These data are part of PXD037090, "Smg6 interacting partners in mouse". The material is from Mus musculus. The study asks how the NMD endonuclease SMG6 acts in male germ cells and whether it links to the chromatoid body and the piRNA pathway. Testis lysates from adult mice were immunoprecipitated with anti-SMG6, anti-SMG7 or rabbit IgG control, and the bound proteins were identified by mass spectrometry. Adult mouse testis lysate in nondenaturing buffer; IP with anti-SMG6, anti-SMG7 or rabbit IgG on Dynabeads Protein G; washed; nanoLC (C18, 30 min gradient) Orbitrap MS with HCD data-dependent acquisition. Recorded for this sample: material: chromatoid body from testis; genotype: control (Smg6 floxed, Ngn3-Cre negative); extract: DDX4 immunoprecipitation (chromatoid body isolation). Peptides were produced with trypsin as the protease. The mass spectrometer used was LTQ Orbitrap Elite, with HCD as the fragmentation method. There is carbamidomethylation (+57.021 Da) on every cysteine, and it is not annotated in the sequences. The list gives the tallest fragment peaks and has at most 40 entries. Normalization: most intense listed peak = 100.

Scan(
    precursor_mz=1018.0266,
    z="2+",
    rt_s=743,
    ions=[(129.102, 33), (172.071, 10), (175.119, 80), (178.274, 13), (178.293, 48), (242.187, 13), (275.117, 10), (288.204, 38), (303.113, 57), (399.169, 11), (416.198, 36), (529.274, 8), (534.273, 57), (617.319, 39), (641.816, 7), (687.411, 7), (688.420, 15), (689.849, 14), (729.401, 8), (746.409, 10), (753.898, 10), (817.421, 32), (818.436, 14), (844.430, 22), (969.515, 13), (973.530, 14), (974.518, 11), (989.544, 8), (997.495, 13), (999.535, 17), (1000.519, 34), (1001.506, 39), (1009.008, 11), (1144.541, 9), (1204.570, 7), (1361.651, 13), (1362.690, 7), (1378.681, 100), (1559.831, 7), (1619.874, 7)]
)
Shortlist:
* NGMILKPHFHKDWQQR | firm, 99%
PTMs: none; Molecular formula: C92H139N29O22S; Calculated mass: 2034.0370 Da; Mass error: +0.8 ppm; Bonds covered: 8 of 15; From protein: Large ribosomal subunit protein eL13 (Rpl13, P47963); Protein positions: 6-21; Protein's organism: Mus musculus; Measured neutral mass: 2034.039 Da
Assignments: 175.119 y1; 617.319 y4; 997.495 y7; 1378.681 y10; 689.849 y10++; 753.898 y11++; 1619.874 y12; 172.071 b2; 303.113 b3; 416.198 b4; 529.274 b5; 1361.651 y10-NH3; 399.169 b4-NH3; 275.117 a3; 1009.008 parent-H2O++; 242.187 LK internal